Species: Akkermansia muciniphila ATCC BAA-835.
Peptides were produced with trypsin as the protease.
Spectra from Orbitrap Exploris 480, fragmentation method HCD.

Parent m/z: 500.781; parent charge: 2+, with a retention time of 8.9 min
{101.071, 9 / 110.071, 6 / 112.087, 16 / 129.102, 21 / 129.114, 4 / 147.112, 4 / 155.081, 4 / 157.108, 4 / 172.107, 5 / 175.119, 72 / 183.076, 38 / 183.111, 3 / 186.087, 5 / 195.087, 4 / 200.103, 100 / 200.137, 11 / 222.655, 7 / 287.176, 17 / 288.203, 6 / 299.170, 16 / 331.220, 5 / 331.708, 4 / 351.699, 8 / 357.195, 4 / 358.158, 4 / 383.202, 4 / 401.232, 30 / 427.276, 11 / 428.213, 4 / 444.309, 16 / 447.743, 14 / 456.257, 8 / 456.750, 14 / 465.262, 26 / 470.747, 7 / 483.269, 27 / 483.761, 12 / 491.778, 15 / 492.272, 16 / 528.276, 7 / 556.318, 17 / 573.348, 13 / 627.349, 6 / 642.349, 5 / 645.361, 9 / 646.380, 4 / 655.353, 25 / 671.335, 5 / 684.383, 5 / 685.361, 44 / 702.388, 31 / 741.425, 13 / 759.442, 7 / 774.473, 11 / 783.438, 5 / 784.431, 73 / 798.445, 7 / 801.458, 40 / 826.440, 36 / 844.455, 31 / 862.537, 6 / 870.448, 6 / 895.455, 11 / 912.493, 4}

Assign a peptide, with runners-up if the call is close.
AQVEEIRR (99%)

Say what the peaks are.
200.103 = b2 | 784.431 = y6-NH3 | 175.119 = y1 | 685.361 = y5-NH3 | 801.458 = y6 | 183.076 = b2-NH3 | 826.440 = b7 | 702.388 = y5 | 401.232 = y6++ | 465.262 = y7++ | 287.176 = y4++ | 556.318 = y4-NH3 | 112.087 = imm R-NH3 | 444.309 = y3 | 299.170 = b3 | 491.778 = parent-H2O++ | 456.750 = y7-NH3++ | 573.348 = y4 | 427.276 = y3-NH3 | 101.071 = imm Q | 351.699 = y5++ | 456.257 = y7-H2O++ | 798.445 = a7 | 528.276 = int EEIR | 684.383 = y5-H2O | 331.220 = y2 | 172.107 = a2 | 428.213 = b4 | 912.493 = y7-NH3 | 358.158 = int VEE | 129.114 = imm R | 157.108 = y1-H2O